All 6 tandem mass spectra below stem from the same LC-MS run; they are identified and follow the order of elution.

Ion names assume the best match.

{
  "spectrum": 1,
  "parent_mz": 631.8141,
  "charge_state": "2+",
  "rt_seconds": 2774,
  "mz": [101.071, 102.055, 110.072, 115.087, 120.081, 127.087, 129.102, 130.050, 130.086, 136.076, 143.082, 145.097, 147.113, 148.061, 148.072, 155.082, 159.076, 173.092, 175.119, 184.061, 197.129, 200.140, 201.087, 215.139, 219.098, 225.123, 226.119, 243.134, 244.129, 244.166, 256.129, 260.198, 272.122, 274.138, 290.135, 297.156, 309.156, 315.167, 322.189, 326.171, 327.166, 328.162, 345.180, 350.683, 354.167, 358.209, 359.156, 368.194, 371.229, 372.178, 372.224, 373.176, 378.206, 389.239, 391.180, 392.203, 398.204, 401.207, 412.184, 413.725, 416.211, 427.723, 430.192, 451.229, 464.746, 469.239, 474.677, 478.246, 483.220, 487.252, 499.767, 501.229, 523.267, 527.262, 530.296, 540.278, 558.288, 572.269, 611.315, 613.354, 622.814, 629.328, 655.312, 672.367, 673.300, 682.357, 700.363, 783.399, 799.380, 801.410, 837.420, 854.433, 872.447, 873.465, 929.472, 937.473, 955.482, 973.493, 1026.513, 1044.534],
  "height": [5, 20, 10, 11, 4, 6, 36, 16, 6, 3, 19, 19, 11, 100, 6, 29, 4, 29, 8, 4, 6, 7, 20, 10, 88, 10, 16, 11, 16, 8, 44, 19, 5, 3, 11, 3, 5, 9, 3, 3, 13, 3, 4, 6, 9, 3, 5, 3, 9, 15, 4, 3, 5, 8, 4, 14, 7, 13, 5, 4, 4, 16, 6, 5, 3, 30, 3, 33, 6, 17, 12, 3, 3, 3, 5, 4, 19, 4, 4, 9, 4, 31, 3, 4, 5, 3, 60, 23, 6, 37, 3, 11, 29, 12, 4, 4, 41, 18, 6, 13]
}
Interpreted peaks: y1 +E = 148.061, y2 +A = 219.098, y3 +A = 290.135, y4 +T = 391.180, b2 +KA = 200.140, b4 +SA = 358.209, b5 +E = 487.252, b6 +A = 558.288, b7 +A = 629.328, b7(2+) = 315.167, b8 +A = 700.363, b8(2+) = 350.683, b9 +T = 801.410, b9(2+) = 401.207, b10 +A = 872.447, b11 +T = 973.493, b12 +A = 1044.534, y1-18 = 130.050, y2-18 = 201.087, y3-18 = 272.122, y4-18 = 373.176, b5-18 = 469.239, b6-18 = 540.278, b7-18 = 611.315, b8-18 = 682.357, b9-18 = 783.399, b9-18(2+) = 392.203, b10-18 = 854.433, b10-18(2+) = 427.723, b11-18 = 955.482, b11-18(2+) = 478.246, b12-18 = 1026.513, a6 = 530.296, a8 = 672.367, precursor-18(2+) = 622.814, int AA-28 = 115.087, int AA = 143.082, int AT-28 = 145.097, int AT-18 = 155.082, int AS = 159.076, int AT = 173.092, int AAT-18 = 226.119, int AAT = 244.129, int TAT-18 = 256.129, int TAT = 274.138, int ATAT = 345.180, int ASAE = 359.156, immonium E = 102.055
Rank 1: KASAEAAATATAAE 99%

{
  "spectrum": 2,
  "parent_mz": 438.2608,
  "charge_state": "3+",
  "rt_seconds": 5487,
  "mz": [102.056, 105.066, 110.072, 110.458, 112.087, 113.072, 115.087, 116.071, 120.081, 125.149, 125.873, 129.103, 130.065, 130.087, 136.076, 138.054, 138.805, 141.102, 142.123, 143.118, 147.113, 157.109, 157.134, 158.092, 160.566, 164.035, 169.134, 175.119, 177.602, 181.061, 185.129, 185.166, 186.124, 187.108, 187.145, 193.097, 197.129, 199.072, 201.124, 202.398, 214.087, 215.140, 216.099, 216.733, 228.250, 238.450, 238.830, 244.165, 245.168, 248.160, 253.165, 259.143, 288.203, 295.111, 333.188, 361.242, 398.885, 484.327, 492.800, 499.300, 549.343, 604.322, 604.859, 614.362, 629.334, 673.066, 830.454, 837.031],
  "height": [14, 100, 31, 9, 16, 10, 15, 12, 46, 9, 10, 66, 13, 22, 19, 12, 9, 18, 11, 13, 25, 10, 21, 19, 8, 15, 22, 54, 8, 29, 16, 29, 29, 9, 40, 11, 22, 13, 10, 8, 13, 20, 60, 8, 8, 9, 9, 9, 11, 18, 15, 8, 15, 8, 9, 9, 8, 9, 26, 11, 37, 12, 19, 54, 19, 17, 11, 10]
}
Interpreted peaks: y1 +R = 175.119, y3 +GT = 333.188, y6 +PLA = 614.362, y9(2+) +TIR = 492.800, y10(2+) +I = 549.343, b2 +SQ = 216.099, y1-18 = 157.109, y1-17 = 158.092, y2-17 = 259.143, y5-18 = 499.300, y11-17(2+) = 604.859, b2-17 = 199.072, int ITIR = 484.327, immonium R-17 = 112.087
Rank 1: SQITIRPLAGTR 90%

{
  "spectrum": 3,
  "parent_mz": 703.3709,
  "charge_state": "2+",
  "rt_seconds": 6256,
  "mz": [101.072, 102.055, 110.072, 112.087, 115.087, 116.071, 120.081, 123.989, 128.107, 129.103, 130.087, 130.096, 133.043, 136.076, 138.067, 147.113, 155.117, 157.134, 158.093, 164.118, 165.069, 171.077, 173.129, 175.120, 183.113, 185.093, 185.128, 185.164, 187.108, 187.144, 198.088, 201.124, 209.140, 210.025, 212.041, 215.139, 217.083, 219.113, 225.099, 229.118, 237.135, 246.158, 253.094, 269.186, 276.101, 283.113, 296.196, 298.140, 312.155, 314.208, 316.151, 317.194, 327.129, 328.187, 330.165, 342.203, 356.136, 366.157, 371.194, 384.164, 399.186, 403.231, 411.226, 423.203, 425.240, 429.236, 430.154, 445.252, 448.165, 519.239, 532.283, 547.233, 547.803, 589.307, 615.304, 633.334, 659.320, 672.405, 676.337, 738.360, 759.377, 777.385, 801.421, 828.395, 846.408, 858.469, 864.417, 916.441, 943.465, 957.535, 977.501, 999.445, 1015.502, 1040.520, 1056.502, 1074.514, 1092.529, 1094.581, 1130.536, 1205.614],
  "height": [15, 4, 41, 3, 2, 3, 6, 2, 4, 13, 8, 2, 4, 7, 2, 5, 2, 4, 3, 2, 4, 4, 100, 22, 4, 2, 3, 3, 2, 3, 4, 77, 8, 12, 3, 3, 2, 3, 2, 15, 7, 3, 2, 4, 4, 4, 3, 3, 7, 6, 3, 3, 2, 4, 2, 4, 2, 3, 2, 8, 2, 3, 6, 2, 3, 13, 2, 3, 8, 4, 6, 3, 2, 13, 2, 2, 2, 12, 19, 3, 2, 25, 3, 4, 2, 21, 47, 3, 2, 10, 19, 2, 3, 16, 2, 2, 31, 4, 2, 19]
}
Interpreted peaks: y1 +R = 175.120, y2 +A = 246.158, y3 +A = 317.194, y4 +Q = 445.252, y5 +S = 532.283, y6 +G = 589.307, y7 +S = 676.337, y8 +T = 777.385, y9 +S = 864.417, y10 +L = 977.501, y11 +D = 1092.529, y12 +I = 1205.614, b2 +TV = 201.124, b3 +I = 314.208, b4 +D = 429.236, y1-17 = 158.093, y8-18 = 759.377, y9-18 = 846.408, y11-18 = 1074.514, b2-18 = 183.113, b3-18 = 296.196, b4-18 = 411.226, a2 = 173.129, int ID = 229.118, int DLS-18 = 298.140, int DLS = 316.151, int VID = 328.187, int IDL = 342.203, immonium Q = 101.072, immonium R-17 = 112.087
Rank 1: TVIDLSTSGSQAAR 99%

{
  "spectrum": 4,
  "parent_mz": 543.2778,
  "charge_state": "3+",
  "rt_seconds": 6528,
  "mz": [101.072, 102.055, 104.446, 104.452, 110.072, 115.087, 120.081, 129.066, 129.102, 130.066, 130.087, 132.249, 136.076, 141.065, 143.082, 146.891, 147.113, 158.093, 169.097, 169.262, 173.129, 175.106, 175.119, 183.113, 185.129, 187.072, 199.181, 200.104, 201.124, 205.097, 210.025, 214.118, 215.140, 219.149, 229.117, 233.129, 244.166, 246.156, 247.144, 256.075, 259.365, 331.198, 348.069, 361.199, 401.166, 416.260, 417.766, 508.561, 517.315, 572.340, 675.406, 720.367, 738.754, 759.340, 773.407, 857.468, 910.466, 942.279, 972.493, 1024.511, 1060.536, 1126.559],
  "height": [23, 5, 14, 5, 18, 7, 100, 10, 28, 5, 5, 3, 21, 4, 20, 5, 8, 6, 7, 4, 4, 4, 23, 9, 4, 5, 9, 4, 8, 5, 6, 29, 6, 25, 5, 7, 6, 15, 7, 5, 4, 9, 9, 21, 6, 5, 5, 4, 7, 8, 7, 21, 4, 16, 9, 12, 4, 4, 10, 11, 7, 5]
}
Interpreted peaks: y1 +R = 175.119, y4 +LAG = 416.260, y7 +DEL = 773.407, y8 +H = 910.466, y10 +GG = 1024.511, b2 +VF = 247.144, y1-17 = 158.093, a2 = 219.149, immonium Q = 101.072, immonium E = 102.055, immonium H = 110.072, immonium F = 120.081
Rank 1: VFGAQTGGHDELLAGR 90%
Probable second peptide in the scan: IDGDILQSPK, 2+, precursor 543.30. Ions: y1 = 147.113, b2 = 229.117, y2 = 244.166, y3 = 331.198, b4 = 401.166, y5 = 572.340, y8 = 857.468, y9 = 972.493

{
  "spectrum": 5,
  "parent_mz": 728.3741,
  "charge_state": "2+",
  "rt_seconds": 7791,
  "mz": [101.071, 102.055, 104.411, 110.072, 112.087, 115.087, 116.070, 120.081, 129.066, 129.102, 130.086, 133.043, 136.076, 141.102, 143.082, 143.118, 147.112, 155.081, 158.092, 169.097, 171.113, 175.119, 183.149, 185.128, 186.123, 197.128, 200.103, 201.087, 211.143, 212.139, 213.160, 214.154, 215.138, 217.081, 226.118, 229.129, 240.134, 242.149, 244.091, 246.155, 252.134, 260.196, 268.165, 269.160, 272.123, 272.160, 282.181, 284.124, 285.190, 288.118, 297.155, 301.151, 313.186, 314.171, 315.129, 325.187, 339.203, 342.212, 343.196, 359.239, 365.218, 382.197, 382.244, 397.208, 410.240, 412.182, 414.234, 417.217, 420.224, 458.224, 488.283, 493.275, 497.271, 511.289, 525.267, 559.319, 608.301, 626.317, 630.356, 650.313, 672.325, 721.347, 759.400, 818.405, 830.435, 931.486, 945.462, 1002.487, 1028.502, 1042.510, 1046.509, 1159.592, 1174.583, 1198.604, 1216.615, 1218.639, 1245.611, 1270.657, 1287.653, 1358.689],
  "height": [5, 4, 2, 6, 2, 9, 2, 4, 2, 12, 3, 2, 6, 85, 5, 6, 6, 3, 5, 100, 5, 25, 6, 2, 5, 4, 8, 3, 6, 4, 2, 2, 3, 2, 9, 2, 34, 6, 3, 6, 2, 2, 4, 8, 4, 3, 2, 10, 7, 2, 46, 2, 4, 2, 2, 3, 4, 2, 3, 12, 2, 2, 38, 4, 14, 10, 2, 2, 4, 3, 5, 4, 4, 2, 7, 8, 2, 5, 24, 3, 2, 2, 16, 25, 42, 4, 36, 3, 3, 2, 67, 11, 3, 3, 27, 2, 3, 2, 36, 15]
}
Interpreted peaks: y1 +K = 147.112, y2 +L = 260.196, y3 +C[Carbamidomethyl] = 420.224, y5 +TE = 650.313, y6 +A = 721.347, y7 +P = 818.405, y8 +L = 931.486, y10 +DQ = 1174.583, y11 +A = 1245.611, b2 +IP = 211.143, b3 +A = 282.181, b4 +D = 397.208, b5 +Q = 525.267, y1-18 = 129.102, y1-17 = 130.086, y9-17 = 1042.510, a2 = 183.149, a5 = 497.271, immonium Q = 101.071, immonium E = 102.055, immonium C(cam) = 133.043
Rank 1: IPADQLPATEC[Carbamidomethyl]LK 90%

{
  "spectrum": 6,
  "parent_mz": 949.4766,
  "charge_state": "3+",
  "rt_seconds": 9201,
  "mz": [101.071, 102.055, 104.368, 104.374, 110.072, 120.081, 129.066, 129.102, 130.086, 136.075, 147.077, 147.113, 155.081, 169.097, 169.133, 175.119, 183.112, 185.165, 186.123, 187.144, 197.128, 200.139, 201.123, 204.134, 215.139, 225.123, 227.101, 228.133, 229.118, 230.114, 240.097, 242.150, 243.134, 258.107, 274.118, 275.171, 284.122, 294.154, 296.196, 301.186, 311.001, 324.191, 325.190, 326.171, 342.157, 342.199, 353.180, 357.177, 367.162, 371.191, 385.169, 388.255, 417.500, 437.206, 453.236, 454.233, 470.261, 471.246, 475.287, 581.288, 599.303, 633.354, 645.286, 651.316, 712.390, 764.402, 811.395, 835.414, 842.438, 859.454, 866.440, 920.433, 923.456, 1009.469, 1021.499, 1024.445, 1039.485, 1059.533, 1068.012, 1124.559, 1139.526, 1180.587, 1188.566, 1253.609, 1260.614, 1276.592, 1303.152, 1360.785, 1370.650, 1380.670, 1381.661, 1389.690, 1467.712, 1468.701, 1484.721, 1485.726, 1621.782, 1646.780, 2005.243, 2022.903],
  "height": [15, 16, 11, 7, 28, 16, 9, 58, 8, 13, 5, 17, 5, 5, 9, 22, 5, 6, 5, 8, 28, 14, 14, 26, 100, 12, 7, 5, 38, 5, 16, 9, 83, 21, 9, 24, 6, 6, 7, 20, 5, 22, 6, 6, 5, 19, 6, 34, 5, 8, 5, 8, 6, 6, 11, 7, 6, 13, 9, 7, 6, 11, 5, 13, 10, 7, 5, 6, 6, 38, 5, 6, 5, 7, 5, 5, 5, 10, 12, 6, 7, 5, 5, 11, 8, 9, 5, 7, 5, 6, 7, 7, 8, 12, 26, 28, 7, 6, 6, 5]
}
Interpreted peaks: y1 +K = 147.113, y2 +G = 204.134, y3 +A = 275.171, y4 +L = 388.255, y5 +S = 475.287, y7 +GT = 633.354, y9 +PE = 859.454, y11 +AE = 1059.533, y12 +E = 1188.566, y15 +PQA = 1484.721, y16 +H = 1621.782, y16(2+) = 811.395, y21(2+) = 1068.012, y22(2+) +L = 1124.559, b2 +EI = 243.134, b3 +V = 342.199, b4 +E = 471.246, b5 +Q = 599.303, b6 +L = 712.390, y1-18 = 129.102, y1-17 = 130.086, y2-18 = 186.123, y14-17 = 1370.650, y15-17 = 1467.712, b2-18 = 225.123, b3-18 = 324.191, b4-18 = 453.236, b5-18 = 581.288, a1 = 102.055, a2 = 215.139, int AG = 129.066, int SL-18 = 183.112, int SL = 201.123, int EP = 227.101, int VE = 229.118, int TQ = 230.114, int EQ-18 = 240.097, int QL = 242.150, int EQ = 258.107, int PEG = 284.122, int GVH = 294.154, int EQL-18 = 353.180, int VEQ = 357.177, int EQL = 371.191, int PEGT = 385.169, int IVEQ = 470.261, immonium Q = 101.071, immonium H = 110.072, y15 13C = 1485.726
Rank 1: EIVEQLTQQGVHPQAEAEPEGTSLAGK 99%

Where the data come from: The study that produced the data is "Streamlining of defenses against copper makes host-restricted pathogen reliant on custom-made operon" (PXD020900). Sample origin: Bordetella bronchiseptica. Sample conditions: material: cells; medium: Stainer-Scholte medium. The enzyme used for digestion was trypsin. The instrument was Q Exactive.